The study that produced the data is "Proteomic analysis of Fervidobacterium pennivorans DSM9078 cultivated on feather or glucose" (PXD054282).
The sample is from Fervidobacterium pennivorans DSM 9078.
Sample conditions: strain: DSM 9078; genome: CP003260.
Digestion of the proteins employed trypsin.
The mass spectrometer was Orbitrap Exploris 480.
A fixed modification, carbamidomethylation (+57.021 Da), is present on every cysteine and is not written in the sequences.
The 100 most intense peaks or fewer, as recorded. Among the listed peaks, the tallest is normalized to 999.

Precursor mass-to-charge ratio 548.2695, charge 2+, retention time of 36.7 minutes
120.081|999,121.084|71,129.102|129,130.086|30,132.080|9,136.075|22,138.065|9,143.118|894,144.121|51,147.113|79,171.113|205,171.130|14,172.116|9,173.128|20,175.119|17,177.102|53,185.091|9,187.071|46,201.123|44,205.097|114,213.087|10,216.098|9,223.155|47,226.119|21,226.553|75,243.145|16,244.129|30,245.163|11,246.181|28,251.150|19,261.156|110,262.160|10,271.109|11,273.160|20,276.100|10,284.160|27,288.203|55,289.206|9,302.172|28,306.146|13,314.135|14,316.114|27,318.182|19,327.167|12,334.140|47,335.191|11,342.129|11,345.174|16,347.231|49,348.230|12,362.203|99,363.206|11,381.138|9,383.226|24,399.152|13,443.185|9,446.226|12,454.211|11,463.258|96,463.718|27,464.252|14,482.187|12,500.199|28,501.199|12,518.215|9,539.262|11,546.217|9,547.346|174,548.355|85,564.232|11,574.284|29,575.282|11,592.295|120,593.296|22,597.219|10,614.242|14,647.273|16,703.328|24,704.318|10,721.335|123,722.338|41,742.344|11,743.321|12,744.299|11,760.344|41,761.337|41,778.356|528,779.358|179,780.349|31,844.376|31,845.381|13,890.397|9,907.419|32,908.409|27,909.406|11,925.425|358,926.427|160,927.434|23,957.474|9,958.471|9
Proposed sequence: GIFGEETTNK
Confidence in the match: 0.99
Lower-ranked matches: none
Theoretical neutral mass: 1094.5244 Da
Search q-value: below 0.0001
Organism: Fervidobacterium pennivorans
Neutral mass: 1094.524 Da
Order taken from the database: G1-I2, E6-T7
Fragment annotation:
imm. F 120.08
imm. F isotope 121.08
y1-H2O 129.10
y1-NH3 130.09
a2 143.12
a2 isotope 144.12
y1 147.11
b2 171.11
b2 isotope 172.12
int(FG-CO) 177.10
int(GE) 187.07
int(FG) 205.10
int(TN) 216.10
y2-H2O 243.15
y2-NH3 244.13
y2 261.16
y2 isotope 262.16
int(GEE) 316.11
b3 318.18
int(FGE) 334.14
y3-NH3 345.17
y3 362.20
y3 isotope 363.21
y4-NH3 446.23
y8-H2O^2+ 454.21
precursor-H2O^2+ 539.26
y5-H2O 574.28
y5 592.30
y5 isotope 593.30
y6-H2O 703.33
y6 721.34
y6 isotope 722.34
y7-H2O 760.34
y7-NH3 761.34
y7 778.36
y7 isotope 779.36
y8-H2O 907.42
y8 925.43
y8 isotope 926.43
y8 2nd isotope 927.43